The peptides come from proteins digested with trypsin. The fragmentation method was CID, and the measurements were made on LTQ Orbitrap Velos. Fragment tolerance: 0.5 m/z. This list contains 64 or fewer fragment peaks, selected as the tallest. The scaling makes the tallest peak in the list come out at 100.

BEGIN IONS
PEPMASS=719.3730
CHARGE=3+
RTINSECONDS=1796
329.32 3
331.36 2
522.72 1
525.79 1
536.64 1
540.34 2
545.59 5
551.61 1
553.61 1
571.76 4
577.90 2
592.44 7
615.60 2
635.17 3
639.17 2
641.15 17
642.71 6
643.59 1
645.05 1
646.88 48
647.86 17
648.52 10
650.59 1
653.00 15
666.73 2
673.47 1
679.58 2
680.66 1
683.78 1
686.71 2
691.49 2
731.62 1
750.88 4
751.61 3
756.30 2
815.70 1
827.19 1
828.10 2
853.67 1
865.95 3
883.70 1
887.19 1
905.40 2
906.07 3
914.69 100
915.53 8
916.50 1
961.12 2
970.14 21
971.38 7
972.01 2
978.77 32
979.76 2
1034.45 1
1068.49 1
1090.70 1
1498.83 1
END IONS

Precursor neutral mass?
Multiplying (m/z − 1.00728) by 3 gives a neutral mass of 2155.097 Da.

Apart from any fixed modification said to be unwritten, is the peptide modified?
None to report.

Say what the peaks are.
b3: 329.32
y11++: 592.44
y12++: 642.71
y18-H2O+++: 646.88
y18+++: 653.00
y14++: 750.88
y16++: 865.95
y17++: 914.69
y18++: 978.77

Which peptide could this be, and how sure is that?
{"TVQPTETDTPKSPTQTIPSK": "99%"}

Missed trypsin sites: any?
The enzyme failed to cut after K11, giving a count of 1.